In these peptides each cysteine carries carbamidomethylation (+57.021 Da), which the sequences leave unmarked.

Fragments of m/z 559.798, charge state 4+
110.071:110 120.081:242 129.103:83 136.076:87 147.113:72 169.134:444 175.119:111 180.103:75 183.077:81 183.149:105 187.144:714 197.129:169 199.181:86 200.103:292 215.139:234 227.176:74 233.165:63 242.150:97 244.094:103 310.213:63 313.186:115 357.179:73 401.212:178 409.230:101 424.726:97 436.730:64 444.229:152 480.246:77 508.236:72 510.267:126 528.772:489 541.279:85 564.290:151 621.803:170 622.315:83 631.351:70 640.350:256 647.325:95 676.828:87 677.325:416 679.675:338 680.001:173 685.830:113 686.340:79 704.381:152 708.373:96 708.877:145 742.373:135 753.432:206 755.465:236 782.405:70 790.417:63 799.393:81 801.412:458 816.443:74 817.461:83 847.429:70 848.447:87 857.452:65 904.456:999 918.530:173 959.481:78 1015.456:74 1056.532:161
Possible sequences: {"QALMPVILQDAPSAPGHTPHR": "confident"}
Modified residues: none; Explained intensity: 51%; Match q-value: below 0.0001; Protein match: Serine/threonine-protein kinase D2 (Prkd2, Q8BZ03); Observed mass: 2235.163 Da; Order not fixed by the main ion series: Q1-A2, P15-T18, P19-H20
Peak labels:
m/z 528.772: y10++
m/z 801.412: y7
m/z 169.134: int. PV-CO
m/z 677.325: y13-NH3++
m/z 200.103: b2
m/z 640.350: b6
m/z 753.432: b7
m/z 401.212: y7++
m/z 621.803: y12++
m/z 197.129: int. PV
m/z 1056.532: y10
m/z 444.229: b4
m/z 564.290: y11++
m/z 742.373: y14++
m/z 313.186: b3
m/z 685.830: y13++
m/z 175.119: y1
m/z 110.071: Imm-H
m/z 244.094: int. QD
m/z 409.230: y3
m/z 242.150: int. LQ
m/z 848.447: y16++
m/z 676.828: y13-H2O++
m/z 199.181: int. IL-CO
m/z 541.279: b5
m/z 183.077: b2-NH3
m/z 686.340: y6-H2O
m/z 959.481: y9
m/z 480.246: y9++
m/z 227.176: int. IL
m/z 357.179: int. LQD
m/z 436.730: y8++
m/z 310.213: int. PVI

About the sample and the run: The specimen is from Mus musculus. Sample details: material: primary myoblasts; genotype: floxed control (Tnf flox); time: 2 days differentiation; extract: cytoplasmic protein fraction. The digest was prepared with trypsin. The instrument in this experiment was Orbitrap Exploris 480; ions were fragmented by HCD.